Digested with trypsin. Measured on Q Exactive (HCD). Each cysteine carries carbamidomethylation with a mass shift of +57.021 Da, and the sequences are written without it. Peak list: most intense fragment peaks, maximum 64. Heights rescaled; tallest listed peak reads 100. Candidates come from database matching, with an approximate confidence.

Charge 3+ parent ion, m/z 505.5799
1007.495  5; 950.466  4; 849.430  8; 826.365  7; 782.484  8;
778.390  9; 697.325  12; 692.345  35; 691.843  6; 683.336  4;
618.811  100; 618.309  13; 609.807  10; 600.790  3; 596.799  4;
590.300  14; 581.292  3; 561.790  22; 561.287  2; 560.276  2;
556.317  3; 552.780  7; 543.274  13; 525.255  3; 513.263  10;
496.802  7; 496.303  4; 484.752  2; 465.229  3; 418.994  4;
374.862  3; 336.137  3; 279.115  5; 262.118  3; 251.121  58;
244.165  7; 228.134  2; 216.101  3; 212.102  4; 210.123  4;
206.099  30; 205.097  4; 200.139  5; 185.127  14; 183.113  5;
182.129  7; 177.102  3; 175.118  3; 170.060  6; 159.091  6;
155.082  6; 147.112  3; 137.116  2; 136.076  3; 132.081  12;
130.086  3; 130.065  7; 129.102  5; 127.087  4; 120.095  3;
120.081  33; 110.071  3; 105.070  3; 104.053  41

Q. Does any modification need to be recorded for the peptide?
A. Yes; a heavy SILAC label on R10 and a heavy SILAC label on R15.

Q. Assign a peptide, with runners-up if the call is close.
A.
  MFGGPGTASR[+10.0083]PSSSR[+10.0083] - very strong

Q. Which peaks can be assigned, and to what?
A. immonium M 104.05, immonium F 120.08, int. GP-CO 127.09, int. GP 155.08, int. FG-CO 177.10, y_1 185.13, int. FG 205.10, int. GGP 212.10, a_2 251.12, int. FGG 262.12, b_2 279.12, b_3 336.14, y_9++ 484.75, y_10++ 513.26, y_5 543.27, y_11-H2O++ 552.78, y_11++ 561.79, y_12-H2O++ 581.29, y_12++ 590.30, y_13-H2O++ 609.81, y_13++ 618.81, y_14-H2O++ 683.34, y_14++ 692.35

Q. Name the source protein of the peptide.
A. Vimentin (VIM, P08670), residues 14 to 28.

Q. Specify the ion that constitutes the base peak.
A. m/z 618.811 is y_13++: the last 13 residues (GGPGTASRPSSSR), charge 2+.

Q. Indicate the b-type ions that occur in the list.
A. b2 and b3.